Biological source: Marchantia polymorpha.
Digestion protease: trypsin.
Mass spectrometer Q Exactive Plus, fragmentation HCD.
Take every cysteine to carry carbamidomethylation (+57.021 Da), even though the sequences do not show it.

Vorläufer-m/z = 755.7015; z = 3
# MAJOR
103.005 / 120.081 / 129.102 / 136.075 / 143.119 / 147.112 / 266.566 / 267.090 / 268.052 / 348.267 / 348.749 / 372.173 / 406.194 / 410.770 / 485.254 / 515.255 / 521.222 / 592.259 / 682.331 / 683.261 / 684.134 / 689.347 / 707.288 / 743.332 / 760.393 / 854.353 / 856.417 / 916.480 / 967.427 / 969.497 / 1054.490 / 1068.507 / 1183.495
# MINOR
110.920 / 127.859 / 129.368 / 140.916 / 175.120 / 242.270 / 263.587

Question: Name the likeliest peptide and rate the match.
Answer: TPADNPFILLDTIFDADGSDK [99%]

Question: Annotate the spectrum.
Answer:
147.112: y(1)
406.194: y(4)
521.222: y(5)
592.259: y(6)
707.288: y(7)
854.353: y(8)
967.427: y(9)
1183.495: y(11)
743.332: b(7)
856.417: b(8)
969.497: b(9)
129.102: y(1)-H2O
120.081: immonium F

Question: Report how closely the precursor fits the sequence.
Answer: Calc. m/z 755.7022, error -1.0 ppm.